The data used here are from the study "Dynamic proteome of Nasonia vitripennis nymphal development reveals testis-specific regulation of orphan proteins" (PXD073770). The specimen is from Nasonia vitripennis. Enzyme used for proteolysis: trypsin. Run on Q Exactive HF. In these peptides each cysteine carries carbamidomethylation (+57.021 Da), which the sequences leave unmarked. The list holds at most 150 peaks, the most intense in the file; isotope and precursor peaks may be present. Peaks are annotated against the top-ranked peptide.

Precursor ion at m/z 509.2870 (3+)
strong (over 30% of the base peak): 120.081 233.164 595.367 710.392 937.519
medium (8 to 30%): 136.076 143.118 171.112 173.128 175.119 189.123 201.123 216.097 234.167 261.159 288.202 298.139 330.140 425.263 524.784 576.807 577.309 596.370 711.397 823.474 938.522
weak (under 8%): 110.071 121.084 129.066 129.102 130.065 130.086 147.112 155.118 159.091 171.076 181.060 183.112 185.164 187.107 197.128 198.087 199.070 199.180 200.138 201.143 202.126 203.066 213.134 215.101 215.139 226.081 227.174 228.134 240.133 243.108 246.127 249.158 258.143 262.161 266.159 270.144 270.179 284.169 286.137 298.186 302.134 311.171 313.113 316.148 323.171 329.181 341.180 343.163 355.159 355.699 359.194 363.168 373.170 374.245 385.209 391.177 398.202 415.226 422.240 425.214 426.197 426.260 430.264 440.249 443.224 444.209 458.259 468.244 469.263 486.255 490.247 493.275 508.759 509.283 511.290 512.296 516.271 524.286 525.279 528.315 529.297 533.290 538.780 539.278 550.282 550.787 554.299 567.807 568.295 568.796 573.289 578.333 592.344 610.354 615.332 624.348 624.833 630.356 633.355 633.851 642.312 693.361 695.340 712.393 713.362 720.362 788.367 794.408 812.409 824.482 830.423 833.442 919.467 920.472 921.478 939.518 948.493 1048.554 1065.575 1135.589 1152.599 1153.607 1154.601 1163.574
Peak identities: y1 = 175.119, y2 = 288.202, y3 = 425.263, y3++ = 213.134, y5 = 595.367, y5++ = 298.186, y6 = 710.392, y6++ = 355.699, y7 = 823.474, y8 = 937.519, y8++ = 469.263, y9 = 1065.575, y9++ = 533.290, y10 = 1152.599, y10++ = 576.807, y11++ = 633.355, b2 = 261.159, b3 = 374.245, y5-NH3 = 578.333, y6-NH3 = 693.361, y9-NH3 = 1048.554, y9-H2O++ = 524.286, y9-NH3++ = 524.784, y10-NH3 = 1135.589, y10-H2O++ = 567.807, y10-NH3++ = 568.295, y11-H2O++ = 624.348, y11-NH3++ = 624.833, a2 = 233.164, prec+++ = 509.283, int IS-CO = 173.128, int IS-H2O = 183.112, int SQ-H2O = 198.087, int II-CO = 199.180, int NI-CO = 200.138, int IS = 201.123, int SQ = 216.097, int II = 227.174, int NI = 228.134, int QN = 243.108, int IDG = 286.137, int ISQ-H2O = 311.171, int ISQ = 329.181, int SQN = 330.140, int ISQN = 443.224, imm. H = 110.071, imm. F = 120.081, imm. F iso1 = 121.084, int NI-CO iso1 = 201.143, int IS iso1 = 202.126, a2 iso1 = 234.167, b2 iso1 = 262.161, y10-NH3++ iso1 = 568.796, y10++ iso1 = 577.309, y5 iso1 = 596.370, y11++ iso1 = 633.851, y6 iso1 = 711.397, y6 iso2 = 712.393, y7 iso1 = 824.482, y8 iso1 = 938.522, y8 iso2 = 939.518, y10 iso1 = 1153.607, y10 iso2 = 1154.601
Candidates: {"FIISQNIDGLHLR": "almost certain"}
Elemental formula: C69H112N20O19
Error: -1.4 ppm
Share of listed intensity explained: 71%
Backbone bonds with an ion: 10 of 12
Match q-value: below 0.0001
Residues the ladder does not order: F1-I2, G9-L10
Probable second peptide in the scan: GLSTVAVDSLG [z=2] - b2 = 171.112, y2 = 189.123, b3 = 258.143, b4 = 359.194, b5 = 458.259, y5 = 490.247, b6 = 529.297, b9 = 830.423